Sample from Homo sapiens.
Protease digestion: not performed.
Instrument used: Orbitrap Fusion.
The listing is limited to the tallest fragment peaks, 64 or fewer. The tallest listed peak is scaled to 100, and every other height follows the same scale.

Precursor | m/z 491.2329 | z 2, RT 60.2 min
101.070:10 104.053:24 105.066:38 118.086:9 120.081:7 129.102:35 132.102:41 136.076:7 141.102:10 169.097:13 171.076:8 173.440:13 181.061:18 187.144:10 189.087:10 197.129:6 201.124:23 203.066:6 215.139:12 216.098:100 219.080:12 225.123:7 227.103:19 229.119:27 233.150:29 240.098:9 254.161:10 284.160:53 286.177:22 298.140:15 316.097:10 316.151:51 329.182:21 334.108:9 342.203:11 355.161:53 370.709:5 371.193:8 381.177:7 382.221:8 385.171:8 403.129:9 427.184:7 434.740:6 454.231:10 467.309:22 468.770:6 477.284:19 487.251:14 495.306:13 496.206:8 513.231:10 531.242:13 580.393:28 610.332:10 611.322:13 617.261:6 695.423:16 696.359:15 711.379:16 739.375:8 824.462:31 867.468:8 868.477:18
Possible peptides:
  SQISDMSTL, 0.98
PTMs: none; Formula: C39H68N10O17S; Monoisotopic mass: 980.4485 Da; Precursor mass error: +2.8 ppm; Backbone bonds with an ion: 5 of 8; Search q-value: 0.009; Protein match: Alpha-catulin (CTNNAL1, Q9UBT7); Species: Homo sapiens; Measured neutral mass: 980.451 Da; Stretches of unproven order: S1-Q2, S4-D5, M6-S7
Marked peaks: {"imm(Q)": 101.070, "imm(M)": 104.053, "y1": 132.102, "y2-H2O": 215.139, "b2": 216.098, "y2": 233.150, "int(ISD-H2O)": 298.140, "int(SDM-H2O)": 316.097, "int(ISD)": 316.151, "b3": 329.182, "int(SDM)": 334.108, "b5-H2O": 513.231, "b5": 531.242}